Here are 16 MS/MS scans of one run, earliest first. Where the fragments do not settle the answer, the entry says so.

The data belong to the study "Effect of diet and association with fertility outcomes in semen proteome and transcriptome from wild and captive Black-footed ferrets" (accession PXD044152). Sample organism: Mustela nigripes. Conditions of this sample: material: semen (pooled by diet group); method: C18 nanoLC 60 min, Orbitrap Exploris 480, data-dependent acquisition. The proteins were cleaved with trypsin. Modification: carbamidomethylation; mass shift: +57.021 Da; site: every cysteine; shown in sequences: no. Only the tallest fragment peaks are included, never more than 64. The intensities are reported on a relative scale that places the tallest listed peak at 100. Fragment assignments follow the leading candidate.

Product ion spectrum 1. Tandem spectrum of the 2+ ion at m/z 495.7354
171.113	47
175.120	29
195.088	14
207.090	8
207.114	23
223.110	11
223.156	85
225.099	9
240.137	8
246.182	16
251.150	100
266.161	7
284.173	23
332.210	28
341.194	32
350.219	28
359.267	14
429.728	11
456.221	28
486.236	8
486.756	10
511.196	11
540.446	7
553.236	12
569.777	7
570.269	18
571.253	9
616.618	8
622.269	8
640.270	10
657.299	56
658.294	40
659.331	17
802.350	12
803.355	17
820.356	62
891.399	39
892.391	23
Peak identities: 284.17 = y(2) | 341.19 = y(3) | 456.22 = y(4) | 570.27 = y(5) | 657.30 = y(6) | 820.36 = y(7) | 891.40 = y(8) | 171.11 = b(2) | 266.16 = y(2)-H2O | 553.24 = y(5)-NH3 | 640.27 = y(6)-NH3 | 802.35 = y(7)-H2O
Possible sequences:
- VAYSNN(deam)GHK	99%

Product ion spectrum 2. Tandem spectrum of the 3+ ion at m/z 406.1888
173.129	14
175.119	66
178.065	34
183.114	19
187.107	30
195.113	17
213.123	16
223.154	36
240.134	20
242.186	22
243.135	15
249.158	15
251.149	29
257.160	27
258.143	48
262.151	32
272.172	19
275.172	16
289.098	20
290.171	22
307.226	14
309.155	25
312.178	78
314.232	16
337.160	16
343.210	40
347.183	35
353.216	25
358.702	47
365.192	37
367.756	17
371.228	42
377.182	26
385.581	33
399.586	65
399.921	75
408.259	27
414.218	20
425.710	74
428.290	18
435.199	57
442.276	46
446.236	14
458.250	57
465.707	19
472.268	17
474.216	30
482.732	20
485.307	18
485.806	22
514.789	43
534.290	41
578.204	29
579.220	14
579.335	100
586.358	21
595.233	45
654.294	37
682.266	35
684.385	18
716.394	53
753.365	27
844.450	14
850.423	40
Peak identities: 275.17 = y(2) | 435.20 = y(3) | 595.23 = y(4) | 682.27 = y(5) | 242.19 = b(2) | 371.23 = b(3) | 534.29 = b(4) | 257.16 = y(2)-H2O | 258.14 = y(2)-NH3 | 578.20 = y(4)-NH3 | 353.22 = b(3)-H2O
Possible sequences:
- KLEYSCCQK selected as M+1	99%

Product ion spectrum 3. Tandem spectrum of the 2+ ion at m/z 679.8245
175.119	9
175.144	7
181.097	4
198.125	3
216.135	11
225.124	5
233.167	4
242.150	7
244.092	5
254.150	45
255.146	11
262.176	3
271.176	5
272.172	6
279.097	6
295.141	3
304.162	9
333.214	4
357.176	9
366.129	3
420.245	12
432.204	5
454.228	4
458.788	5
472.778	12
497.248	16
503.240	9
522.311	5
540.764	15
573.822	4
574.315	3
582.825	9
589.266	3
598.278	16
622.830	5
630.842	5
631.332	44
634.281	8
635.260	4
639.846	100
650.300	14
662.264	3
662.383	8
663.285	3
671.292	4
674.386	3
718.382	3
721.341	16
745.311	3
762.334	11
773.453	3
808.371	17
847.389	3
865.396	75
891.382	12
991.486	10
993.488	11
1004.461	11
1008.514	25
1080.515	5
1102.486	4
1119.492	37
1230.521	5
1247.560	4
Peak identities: 175.12 = y(1) | 272.17 = y(2) | 432.20 = y(3) | 503.24 = y(4) | 650.30 = y(5) | 721.34 = y(6) | 808.37 = y(7) | 865.40 = y(8) | 993.49 = y(9) | 497.25 = y(9)^2 | 1080.52 = y(10) | 540.76 = y(10)^2 | 598.28 = y(11)^2 | 279.10 = b(2) | 366.13 = b(3) | 255.15 = y(2)-NH3 | 847.39 = y(8)-H2O | 589.27 = y(11)-H2O^2 | 671.29 = precursor-NH3^2
Possible sequences:
- YN(deam)SKGSAFACPR	90%

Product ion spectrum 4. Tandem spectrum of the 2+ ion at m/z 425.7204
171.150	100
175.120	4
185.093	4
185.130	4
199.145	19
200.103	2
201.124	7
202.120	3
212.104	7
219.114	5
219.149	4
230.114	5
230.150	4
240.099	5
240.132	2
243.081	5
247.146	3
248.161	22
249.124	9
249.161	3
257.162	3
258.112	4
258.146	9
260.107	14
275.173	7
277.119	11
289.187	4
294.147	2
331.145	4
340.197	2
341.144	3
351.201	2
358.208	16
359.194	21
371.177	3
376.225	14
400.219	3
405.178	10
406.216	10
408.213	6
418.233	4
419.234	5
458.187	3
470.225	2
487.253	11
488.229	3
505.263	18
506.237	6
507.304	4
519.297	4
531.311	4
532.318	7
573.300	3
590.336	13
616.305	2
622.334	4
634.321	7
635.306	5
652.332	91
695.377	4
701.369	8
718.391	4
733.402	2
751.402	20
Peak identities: 275.17 = y(2) | 406.22 = y(3) | 519.30 = y(4) | 590.34 = y(5) | 718.39 = y(6) | 260.11 = b(2) | 331.15 = b(3) | 257.16 = y(2)-H2O | 258.15 = y(2)-NH3 | 573.30 = y(5)-NH3 | 701.37 = y(6)-NH3 | 243.08 = b(2)-NH3
Possible sequences:
- MQAIMQK selected as M+1	90%

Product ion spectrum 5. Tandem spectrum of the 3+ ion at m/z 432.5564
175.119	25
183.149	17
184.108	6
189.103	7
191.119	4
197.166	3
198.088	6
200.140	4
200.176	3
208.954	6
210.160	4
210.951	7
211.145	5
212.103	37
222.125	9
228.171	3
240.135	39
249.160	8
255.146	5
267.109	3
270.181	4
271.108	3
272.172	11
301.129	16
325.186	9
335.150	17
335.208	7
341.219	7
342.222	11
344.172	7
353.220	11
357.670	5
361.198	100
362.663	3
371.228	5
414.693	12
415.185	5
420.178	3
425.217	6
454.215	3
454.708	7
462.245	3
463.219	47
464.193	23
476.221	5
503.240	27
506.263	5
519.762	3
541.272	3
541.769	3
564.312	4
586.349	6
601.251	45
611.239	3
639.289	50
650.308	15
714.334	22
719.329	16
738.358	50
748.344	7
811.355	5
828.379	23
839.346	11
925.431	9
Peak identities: 175.12 = y(1) | 335.15 = y(2) | 464.19 = y(3) | 601.25 = y(4) | 301.13 = y(4)^2 | 714.33 = y(5) | 357.67 = y(5)^2 | 828.38 = y(6) | 414.69 = y(6)^2 | 925.43 = y(7) | 463.22 = y(7)^2 | 519.76 = y(8)^2 | 371.23 = b(3) | 811.36 = y(6)-NH3 | 454.22 = y(7)-H2O^2 | 454.71 = y(7)-NH3^2 | 240.14 = b(2)-H2O | 353.22 = b(3)-H2O | 564.31 = b(5)-H2O | 325.19 = internal-IPN | 462.25 = internal-PNIH
Possible sequences:
- EKIPNIHECR	99%

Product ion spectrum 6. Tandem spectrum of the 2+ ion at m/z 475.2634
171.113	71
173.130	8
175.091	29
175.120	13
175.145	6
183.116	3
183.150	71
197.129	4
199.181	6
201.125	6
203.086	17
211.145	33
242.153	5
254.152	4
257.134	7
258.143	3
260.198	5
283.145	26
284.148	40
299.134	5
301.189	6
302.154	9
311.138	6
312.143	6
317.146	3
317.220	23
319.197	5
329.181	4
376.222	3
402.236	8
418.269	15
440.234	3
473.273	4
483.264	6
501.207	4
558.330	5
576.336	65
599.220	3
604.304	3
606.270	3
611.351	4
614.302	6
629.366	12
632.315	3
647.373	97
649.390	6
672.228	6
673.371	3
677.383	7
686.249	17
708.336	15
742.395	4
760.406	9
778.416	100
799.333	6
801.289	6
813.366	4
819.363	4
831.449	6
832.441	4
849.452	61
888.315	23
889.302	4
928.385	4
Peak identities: 260.20 = y(2) | 317.22 = y(3) | 418.27 = y(4) | 576.34 = y(6) | 647.37 = y(7) | 778.42 = y(8) | 849.45 = y(9) | 171.11 = b(2) | 302.15 = b(3) | 632.32 = b(7) | 558.33 = y(6)-H2O | 629.37 = y(7)-H2O | 760.41 = y(8)-H2O | 831.45 = y(9)-H2O | 614.30 = b(7)-H2O | 175.09 = internal-AM-CO | 203.09 = internal-AM | 317.15 = internal-TGTG | 329.18 = internal-GTGL
Possible sequences:
- VAMATGTGLK selected as M+1	99%

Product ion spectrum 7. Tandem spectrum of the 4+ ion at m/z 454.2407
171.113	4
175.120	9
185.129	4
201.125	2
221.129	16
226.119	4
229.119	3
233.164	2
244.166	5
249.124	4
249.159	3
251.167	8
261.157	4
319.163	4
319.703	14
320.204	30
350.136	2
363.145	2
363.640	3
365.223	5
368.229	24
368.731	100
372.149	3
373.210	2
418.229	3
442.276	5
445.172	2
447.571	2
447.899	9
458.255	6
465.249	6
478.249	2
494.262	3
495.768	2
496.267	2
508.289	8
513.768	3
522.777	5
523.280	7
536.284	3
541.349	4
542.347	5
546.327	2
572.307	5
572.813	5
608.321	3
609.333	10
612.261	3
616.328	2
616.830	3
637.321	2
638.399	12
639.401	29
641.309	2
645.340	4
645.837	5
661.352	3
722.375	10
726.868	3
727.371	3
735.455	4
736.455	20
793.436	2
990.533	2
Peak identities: 319.16 = y(3) | 418.23 = y(4) | 546.33 = y(5) | 661.35 = y(6) | 990.53 = y(9) | 495.77 = y(9)^2 | 616.83 = y(11)^2 | 645.34 = y(12)^2 | 726.87 = y(13)^2 | 249.12 = b(2) | 608.32 = y(11)-NH3^2 | 221.13 = a(2) | 496.27 = y(9)^2 isotope | 645.84 = y(12)^2 isotope | 727.37 = y(13)^2 isotope
Possible sequences:
- TFLYGELSNKN(deam)KVGDK	85%
- TFLYGELSN(deam)KNKVGDK	5%

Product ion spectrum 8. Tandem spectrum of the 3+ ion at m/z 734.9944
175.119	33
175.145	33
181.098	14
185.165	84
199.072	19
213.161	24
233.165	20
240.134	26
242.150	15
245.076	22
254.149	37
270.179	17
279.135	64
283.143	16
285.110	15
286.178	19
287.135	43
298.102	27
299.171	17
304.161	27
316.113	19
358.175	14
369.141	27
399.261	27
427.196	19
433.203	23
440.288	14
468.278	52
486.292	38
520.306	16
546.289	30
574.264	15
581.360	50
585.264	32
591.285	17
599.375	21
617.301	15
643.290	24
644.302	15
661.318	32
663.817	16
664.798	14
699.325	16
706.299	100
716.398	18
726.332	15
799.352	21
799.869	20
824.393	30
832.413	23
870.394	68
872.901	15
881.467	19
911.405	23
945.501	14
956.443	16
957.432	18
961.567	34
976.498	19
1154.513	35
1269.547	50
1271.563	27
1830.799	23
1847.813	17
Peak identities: 175.12 = y(1) | 304.16 = y(2) | 433.20 = y(3) | 546.29 = y(4) | 661.32 = y(5) | 824.39 = y(6) | 911.41 = y(7) | 1154.51 = y(9) | 1269.55 = y(10) | 699.33 = y(11)^2 | 799.35 = y(13)^2 | 872.90 = y(14)^2 | 245.08 = b(2) | 316.11 = b(3) | 287.14 = y(2)-NH3 | 298.10 = b(3)-H2O | 369.14 = b(4)-H2O
Possible sequences:
- EDAAAFAEKN(deam)GWSYDIEER selected as M+1	90%

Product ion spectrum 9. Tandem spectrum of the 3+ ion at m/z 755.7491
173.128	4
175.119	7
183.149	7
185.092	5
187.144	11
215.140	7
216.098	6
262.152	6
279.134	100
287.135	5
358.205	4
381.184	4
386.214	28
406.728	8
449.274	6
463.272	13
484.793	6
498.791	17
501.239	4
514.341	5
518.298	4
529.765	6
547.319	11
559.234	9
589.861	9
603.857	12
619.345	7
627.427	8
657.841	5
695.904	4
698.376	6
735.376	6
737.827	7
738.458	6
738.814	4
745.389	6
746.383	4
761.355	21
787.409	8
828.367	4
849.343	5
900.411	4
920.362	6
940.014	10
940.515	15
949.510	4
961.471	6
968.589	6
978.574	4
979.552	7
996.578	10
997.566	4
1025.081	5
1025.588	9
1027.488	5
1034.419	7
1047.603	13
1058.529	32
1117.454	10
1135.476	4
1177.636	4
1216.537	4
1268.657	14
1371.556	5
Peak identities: 175.12 = y(1) | 386.21 = y(4) | 501.24 = y(5) | 761.36 = y(7) | 381.18 = y(7)^2 | 961.47 = y(9) | 1058.53 = y(10) | 529.77 = y(10)^2 | 1268.66 = y(12) | 358.21 = b(6)^2 | 406.73 = b(7)^2 | 463.27 = b(8)^2 | 996.58 = b(9) | 498.79 = b(9)^2 | 547.32 = b(10)^2 | 603.86 = b(11)^2 | 695.90 = b(13)^2 | 940.01 = b(17)^2 | 698.38 = b(6)-NH3 | 978.57 = b(9)-H2O | 979.55 = b(9)-NH3 | 940.52 = b(17)^2 isotope
Possible sequences:
- RRPSAFPLAPLPSLPYDGPGR selected as M+1	99%

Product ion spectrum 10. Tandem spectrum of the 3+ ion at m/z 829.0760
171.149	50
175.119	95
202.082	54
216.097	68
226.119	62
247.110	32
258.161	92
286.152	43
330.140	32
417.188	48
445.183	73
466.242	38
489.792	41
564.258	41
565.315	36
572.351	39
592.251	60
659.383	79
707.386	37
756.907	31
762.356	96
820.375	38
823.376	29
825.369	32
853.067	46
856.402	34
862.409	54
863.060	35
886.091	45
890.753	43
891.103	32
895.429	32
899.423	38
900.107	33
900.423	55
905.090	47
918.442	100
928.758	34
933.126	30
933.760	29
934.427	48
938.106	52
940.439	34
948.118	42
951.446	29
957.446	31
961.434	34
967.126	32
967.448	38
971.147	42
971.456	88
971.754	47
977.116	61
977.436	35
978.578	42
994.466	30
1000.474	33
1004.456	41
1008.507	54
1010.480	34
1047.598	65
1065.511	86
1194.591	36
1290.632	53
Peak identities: 175.12 = y(1) | 762.36 = y(7) | 918.44 = y(9) | 1065.51 = y(10) | 1290.63 = y(12) | 216.10 = b(2) | 466.24 = b(4) | 565.32 = b(5) | 1008.51 = b(10) | 1194.59 = b(11) | 900.42 = y(9)-H2O | 951.45 = y(18)-H2O^2
Possible sequences:
- TNHLVTVEGGWPQFGVGAEVCAR selected as M+1	90%

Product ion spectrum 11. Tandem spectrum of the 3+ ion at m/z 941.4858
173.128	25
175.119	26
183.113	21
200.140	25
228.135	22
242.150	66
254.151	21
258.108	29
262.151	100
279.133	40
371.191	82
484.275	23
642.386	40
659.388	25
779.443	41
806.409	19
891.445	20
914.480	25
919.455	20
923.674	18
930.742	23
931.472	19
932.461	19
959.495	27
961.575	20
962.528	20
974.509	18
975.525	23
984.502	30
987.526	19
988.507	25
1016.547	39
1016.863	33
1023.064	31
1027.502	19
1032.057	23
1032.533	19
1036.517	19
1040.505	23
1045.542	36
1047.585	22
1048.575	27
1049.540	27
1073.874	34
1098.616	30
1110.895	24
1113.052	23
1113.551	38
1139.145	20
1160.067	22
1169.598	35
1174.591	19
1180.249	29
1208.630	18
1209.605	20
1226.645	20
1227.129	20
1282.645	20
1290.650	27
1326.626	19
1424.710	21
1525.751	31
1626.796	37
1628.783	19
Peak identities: 175.12 = y(1) | 659.39 = y(5) | 1208.63 = y(9) | 1424.71 = y(11) | 1525.75 = y(12) | 1626.80 = y(13) | 984.50 = y(16)^2 | 1113.05 = y(18)^2 | 1169.60 = y(19)^2 | 1290.65 = y(21)^2 | 242.15 = b(2) | 371.19 = b(3) | 484.28 = b(4) | 919.46 = y(15)-NH3^2 | 1113.55 = y(18)^2 isotope
Possible sequences:
- IQEIIEQLDITTSEYEKEKLNER selected as M+1	99%

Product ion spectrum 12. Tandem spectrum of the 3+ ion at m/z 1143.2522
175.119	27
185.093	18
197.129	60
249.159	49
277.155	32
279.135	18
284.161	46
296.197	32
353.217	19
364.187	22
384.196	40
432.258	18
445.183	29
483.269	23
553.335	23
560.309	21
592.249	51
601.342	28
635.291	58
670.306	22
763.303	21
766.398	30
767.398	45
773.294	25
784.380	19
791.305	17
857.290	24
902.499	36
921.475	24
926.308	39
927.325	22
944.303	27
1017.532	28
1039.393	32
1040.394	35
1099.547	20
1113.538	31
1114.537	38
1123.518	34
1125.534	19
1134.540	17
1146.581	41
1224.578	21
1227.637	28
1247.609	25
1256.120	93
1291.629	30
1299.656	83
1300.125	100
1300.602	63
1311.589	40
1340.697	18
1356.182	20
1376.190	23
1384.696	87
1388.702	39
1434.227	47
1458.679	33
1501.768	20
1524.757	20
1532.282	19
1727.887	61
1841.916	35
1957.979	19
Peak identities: 175.12 = y(1) | 601.34 = y(5) | 902.50 = y(8) | 1017.53 = y(9) | 1146.58 = y(10) | 1388.70 = y(12) | 1727.89 = y(15) | 1841.92 = y(16) | 921.48 = y(16)^2 | 1099.55 = y(19)^2 | 1256.12 = y(22)^2 | 1299.66 = y(23)^2 | 1356.18 = y(24)^2 | 1384.70 = y(25)^2 | 1434.23 = y(26)^2 | 1532.28 = y(28)^2 | 277.16 = b(2) | 364.19 = b(3) | 560.31 = b(5) | 1247.61 = y(22)-NH3^2 | 1376.19 = y(25)-NH3^2 | 249.16 = a(2) | 185.09 = internal-SP | 197.13 = internal-PV | 284.16 = internal-SPV | 296.20 = internal-PVV | 353.22 = internal-PVVG | 553.34 = internal-PVVGLS | 670.31 = internal-PSEQLD
Possible sequences:
- YLSPVVGLSPSEQLDNPELNKEDTSINLQAR selected as M+1	99%

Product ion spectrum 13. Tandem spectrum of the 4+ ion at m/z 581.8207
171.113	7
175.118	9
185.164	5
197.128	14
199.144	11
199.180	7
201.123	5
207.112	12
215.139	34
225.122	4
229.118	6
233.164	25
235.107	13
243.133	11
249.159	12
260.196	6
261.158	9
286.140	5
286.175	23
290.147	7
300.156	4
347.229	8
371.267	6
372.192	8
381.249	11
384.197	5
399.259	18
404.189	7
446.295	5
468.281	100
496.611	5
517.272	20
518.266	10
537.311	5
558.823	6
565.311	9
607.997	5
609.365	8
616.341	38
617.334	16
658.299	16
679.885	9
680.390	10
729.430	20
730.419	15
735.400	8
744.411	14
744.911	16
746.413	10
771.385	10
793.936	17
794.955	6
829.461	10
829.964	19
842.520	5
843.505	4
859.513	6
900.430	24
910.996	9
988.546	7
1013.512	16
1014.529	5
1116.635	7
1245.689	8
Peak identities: 260.20 = y(2) | 347.23 = y(3) | 446.30 = y(4) | 609.37 = y(5) | 746.41 = y(6) | 859.51 = y(7) | 988.55 = y(8) | 1116.64 = y(9) | 558.82 = y(9)^2 | 1245.69 = y(10) | 679.89 = y(11)^2 | 744.41 = y(12)^2 | 496.61 = y(12)^3 | 793.94 = y(13)^2 | 829.46 = y(14)^2 | 911.00 = y(15)^2 | 243.13 = b(2) | 735.40 = y(12)-H2O^2 | 225.12 = b(2)-H2O | 372.19 = b(3)-H2O | 215.14 = a(2) | 300.16 = internal-AVE | 680.39 = y(11)^2 isotope | 744.91 = y(12)^2 isotope | 829.96 = y(14)^2 isotope
Possible sequences:
- ELFLYAVELEKELHYVSLK selected as M+1	99%

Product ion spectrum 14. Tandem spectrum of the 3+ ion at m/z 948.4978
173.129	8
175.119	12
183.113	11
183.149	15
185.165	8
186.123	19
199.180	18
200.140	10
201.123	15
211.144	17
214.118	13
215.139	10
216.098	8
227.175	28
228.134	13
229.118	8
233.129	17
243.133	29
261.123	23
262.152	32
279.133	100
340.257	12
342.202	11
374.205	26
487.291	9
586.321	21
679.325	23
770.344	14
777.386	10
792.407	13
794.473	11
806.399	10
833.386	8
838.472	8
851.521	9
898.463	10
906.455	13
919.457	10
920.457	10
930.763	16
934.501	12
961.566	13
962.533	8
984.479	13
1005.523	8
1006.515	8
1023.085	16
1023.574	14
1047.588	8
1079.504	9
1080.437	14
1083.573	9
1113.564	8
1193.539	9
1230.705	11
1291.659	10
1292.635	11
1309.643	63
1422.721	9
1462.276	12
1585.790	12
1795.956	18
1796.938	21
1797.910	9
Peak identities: 175.12 = y(1) | 770.34 = y(7) | 984.48 = y(9) | 1083.57 = y(10) | 1309.64 = y(12) | 1422.72 = y(13) | 1585.79 = y(14) | 1795.96 = y(16) | 898.46 = y(16)^2 | 1005.52 = y(18)^2 | 243.13 = b(2) | 342.20 = b(3) | 1291.66 = y(12)-H2O | 1292.64 = y(12)-NH3 | 215.14 = a(2) | 374.21 = internal-PIY | 487.29 = internal-IPIY
Possible sequences:
- LEVLN(deam)YTTIPIYLPEVTIGAHQSDR	75%
- LEVLNYTTIPIYLPEVTIGAHQSDR selected as M+1	15%

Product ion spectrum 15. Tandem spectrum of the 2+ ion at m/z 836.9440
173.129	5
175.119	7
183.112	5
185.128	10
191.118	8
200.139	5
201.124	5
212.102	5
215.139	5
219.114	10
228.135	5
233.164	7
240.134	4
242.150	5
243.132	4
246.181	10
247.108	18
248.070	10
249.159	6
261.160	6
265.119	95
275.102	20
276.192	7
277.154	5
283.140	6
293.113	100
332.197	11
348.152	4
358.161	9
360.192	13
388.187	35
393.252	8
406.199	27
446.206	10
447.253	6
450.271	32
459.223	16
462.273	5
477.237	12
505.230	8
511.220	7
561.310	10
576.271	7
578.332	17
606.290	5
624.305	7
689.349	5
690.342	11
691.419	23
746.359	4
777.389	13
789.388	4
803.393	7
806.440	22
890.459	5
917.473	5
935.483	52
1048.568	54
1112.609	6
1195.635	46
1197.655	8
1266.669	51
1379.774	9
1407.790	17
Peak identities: 246.18 = y(2) | 393.25 = y(3) | 450.27 = y(4) | 578.33 = y(5) | 691.42 = y(6) | 806.44 = y(7) | 935.48 = y(8) | 1048.57 = y(9) | 1195.64 = y(10) | 1266.67 = y(11) | 1379.77 = y(12) | 293.11 = b(2) | 406.20 = b(3) | 477.24 = b(4) | 624.31 = b(5) | 561.31 = y(5)-NH3 | 917.47 = y(8)-H2O | 275.10 = b(2)-H2O | 388.19 = b(3)-H2O | 459.22 = b(4)-H2O | 606.29 = b(5)-H2O | 265.12 = a(2) | 185.13 = internal-IA | 191.12 = internal-AF-CO | 215.14 = internal-LE-CO | 219.11 = internal-AF | 233.16 = internal-FL-CO | 242.15 = internal-LQ | 243.13 = internal-LE | 249.16 = internal-YI-CO | 261.16 = internal-FL | 277.15 = internal-YI | 332.20 = internal-IAF | 358.16 = internal-LED | 505.23 = internal-FLED
Possible sequences:
- EYIAFLEDLQGFVK selected as M+1	90%

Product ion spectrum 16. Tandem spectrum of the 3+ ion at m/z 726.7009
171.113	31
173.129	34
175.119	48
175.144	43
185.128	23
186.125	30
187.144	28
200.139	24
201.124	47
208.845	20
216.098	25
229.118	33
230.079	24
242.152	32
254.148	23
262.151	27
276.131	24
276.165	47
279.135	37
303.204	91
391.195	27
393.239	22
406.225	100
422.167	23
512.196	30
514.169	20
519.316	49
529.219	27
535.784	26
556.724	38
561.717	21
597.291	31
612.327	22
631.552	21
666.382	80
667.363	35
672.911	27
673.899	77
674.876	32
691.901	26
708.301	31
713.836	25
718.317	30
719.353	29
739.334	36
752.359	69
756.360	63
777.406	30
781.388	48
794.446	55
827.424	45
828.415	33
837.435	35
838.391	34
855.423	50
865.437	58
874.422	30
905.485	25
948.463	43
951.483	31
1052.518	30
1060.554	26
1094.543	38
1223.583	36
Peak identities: 175.12 = y(1) | 276.17 = y(2) | 391.20 = y(3) | 781.39 = y(6) | 951.48 = y(8) | 1052.52 = y(9) | 752.36 = b(7) | 865.44 = b(8) | 828.42 = b(15)-H2O^2
Possible sequences:
- HGLTVEDLIM(ox)TGINYLDTR selected as M+1	90%